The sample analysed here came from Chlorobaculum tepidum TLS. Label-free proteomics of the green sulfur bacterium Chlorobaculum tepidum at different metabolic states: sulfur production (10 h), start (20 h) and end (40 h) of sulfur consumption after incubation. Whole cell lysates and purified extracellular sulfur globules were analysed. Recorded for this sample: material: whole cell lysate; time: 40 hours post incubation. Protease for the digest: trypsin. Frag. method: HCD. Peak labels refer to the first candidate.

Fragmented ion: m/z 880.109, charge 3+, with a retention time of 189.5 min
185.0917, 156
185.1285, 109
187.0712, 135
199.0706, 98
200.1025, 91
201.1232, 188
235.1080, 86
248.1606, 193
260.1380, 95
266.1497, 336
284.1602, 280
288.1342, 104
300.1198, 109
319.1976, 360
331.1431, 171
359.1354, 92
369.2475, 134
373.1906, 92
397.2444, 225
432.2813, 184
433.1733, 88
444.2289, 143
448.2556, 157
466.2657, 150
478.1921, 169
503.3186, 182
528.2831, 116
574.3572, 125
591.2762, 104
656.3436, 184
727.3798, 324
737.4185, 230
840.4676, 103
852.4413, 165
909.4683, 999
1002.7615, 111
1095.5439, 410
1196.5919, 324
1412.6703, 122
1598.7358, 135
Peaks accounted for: y2 +TK 248.1606, y3 +A 319.1976, y4 +L 432.2813, y5 +A 503.3186, y6 +A 574.3572, y7 +Y 737.4185, y8 +D 852.4413, y9 +G 909.4683, y10 +W 1095.5439, y11 +T 1196.5919, y13 +SE 1412.6703, y15 +GE 1598.7358, b2 +SL 201.1232, b5-H2O 466.2657, int(PS) 185.0917, int(AI) 185.1285, int(GE) 187.0712, int(QA) 200.1025, int(YA) 235.1080, int(TW-CO) 260.1380, int(PSV-H2O) 266.1497, int(PSV) 284.1602, int(TW) 288.1342, int(MQA) 331.1431, int(WGD) 359.1354, int(IMQ) 373.1906, int(LPSV) 397.2444, int(IMQA) 444.2289, int(PSVIM) 528.2831, int(PSVIMQ) 656.3436
Candidate sequences:
#1 SLPSVIMQAIGESETWGDYAALATK, confident, 99%
Modifications: none
Chemical formula: C117H184N28O39S
Intensity explained: 82%
Bond coverage: 13 of 24
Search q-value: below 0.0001
Protein match: magnesium chelatase (CT1955, H2VFJ5)
Location: 771-795
Taxon: Chlorobaculum tepidum
Neutral mass: 2637.305 Da